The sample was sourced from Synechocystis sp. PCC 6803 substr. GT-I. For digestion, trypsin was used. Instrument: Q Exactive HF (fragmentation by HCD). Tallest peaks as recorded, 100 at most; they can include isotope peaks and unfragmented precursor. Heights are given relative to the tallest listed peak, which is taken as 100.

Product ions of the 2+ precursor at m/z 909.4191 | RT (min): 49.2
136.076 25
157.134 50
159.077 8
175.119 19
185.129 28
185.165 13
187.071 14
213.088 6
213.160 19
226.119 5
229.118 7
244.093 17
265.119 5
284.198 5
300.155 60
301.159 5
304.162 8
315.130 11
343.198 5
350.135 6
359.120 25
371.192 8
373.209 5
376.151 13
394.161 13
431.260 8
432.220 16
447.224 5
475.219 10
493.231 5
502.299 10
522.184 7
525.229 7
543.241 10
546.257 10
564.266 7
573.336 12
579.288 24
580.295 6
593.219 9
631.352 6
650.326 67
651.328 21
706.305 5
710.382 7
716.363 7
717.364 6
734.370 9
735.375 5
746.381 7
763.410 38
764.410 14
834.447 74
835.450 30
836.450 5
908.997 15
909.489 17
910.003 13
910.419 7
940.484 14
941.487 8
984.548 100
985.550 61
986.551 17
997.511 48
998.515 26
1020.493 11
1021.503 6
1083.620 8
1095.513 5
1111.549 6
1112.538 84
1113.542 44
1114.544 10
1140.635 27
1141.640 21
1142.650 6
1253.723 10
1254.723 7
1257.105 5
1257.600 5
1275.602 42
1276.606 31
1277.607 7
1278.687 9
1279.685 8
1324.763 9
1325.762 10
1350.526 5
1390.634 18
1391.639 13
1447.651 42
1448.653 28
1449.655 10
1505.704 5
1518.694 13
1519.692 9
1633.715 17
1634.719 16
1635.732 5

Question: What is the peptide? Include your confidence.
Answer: AIDAGDYN(+0.98)YAIAFQER
How sure: confident

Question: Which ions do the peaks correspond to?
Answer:
136.076: immonium Y
157.134: a_2
159.077: DA-CO internal
175.119: y_1
185.129: b_2
187.071: DA internal
229.118: ID internal
244.093: DAG internal
300.155: b_3
301.159: b_3 M+1
304.162: y_2
343.198: a_4
350.135: N(+0.98)YA internal
359.120: DAGD internal
371.192: b_4
432.220: y_3
525.229: b_6-H2O
543.241: b_6
579.288: y_4
580.295: y_4 M+1
650.326: y_5
651.328: y_5 M+1
706.305: b_7
746.381: y_6-NH3
763.410: y_6
764.410: y_6 M+1
834.447: y_7
835.450: y_7 M+1
836.450: y_7 M+2
997.511: y_8
998.515: y_8 M+1
1095.513: y_9-NH3
1112.538: y_9
1113.542: y_9 M+1
1114.544: y_9 M+2
1275.602: y_10
1276.606: y_10 M+1
1277.607: y_10 M+2
1390.634: y_11
1391.639: y_11 M+1
1447.651: y_12
1448.653: y_12 M+1
1449.655: y_12 M+2
1518.694: y_13
1519.692: y_13 M+1
1633.715: y_14
1634.719: y_14 M+1
1635.732: y_14 M+2